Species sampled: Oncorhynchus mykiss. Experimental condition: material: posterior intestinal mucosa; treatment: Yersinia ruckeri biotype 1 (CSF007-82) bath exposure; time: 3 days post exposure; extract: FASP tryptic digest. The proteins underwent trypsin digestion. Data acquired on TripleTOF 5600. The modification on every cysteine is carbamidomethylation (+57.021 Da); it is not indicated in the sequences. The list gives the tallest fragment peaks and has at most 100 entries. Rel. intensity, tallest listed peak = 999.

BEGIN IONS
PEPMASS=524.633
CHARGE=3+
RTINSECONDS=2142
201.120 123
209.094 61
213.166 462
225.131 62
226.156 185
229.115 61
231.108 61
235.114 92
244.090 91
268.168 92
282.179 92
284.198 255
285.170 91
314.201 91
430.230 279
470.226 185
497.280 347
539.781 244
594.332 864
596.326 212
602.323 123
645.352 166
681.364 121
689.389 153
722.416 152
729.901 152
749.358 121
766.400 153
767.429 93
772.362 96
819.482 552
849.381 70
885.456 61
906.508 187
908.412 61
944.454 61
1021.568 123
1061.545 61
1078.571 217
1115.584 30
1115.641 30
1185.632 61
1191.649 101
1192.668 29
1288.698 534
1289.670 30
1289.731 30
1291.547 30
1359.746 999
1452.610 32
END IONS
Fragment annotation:
mz,ion
497.280,y4
594.332,y5
722.416,y6
819.482,y7
906.508,y8
1078.571,y10
539.781,y10++
1191.649,y11
596.326,y11++
1288.698,y12
1359.746,y13
729.901,y14++
284.198,b3
1061.545,y10-NH3
226.156,int PK
282.179,int API
470.226,int PIGDS
What it could be:
- IVAPIGDSPKPPPQR: near certain
Modifications: none; Theoretical neutral mass: 1570.8831 Da; Bond coverage: 10 of 14; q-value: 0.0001; Measured neutral mass: 1570.877 Da